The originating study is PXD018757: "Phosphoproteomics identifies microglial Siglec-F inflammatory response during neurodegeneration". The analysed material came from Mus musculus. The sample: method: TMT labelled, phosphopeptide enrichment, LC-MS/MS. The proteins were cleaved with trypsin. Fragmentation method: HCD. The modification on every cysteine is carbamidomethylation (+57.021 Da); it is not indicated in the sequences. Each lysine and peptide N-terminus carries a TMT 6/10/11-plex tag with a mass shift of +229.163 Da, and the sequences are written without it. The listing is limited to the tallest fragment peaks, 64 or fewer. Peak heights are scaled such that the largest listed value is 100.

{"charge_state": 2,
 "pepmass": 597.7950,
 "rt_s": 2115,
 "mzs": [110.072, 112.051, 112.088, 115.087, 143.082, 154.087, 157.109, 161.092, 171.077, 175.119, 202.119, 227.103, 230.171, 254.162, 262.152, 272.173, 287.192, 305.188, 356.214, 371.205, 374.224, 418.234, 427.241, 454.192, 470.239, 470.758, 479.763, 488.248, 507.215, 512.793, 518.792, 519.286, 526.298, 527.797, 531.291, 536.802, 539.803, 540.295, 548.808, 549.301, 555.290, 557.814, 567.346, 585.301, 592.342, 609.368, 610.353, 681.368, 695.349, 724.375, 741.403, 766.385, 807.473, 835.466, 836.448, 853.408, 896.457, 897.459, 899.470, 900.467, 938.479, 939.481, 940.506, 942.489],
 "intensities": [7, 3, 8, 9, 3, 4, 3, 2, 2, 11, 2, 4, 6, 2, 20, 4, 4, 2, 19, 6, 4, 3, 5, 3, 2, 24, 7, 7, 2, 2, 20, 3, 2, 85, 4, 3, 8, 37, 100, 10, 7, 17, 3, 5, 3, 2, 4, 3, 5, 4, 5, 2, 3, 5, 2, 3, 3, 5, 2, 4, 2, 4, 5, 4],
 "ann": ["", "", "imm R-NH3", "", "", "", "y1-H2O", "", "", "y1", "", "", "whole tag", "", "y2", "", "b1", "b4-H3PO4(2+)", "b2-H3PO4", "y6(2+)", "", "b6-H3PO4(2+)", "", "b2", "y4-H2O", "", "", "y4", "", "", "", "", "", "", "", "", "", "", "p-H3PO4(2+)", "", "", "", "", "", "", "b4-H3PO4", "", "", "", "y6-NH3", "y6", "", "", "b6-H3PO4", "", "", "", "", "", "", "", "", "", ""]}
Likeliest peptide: GS(ph)PRPESR
Probability: 99%
Modified residues: phosphorylation on S2
Chemical formula: C43[13C]4H81N15[15N]O18P
Precursor mass error: -0.2 ppm
Source protein: Transmembrane protein 245 (Tmem245, B1AZA5)
Protein positions: 15-22
Organism: Mus musculus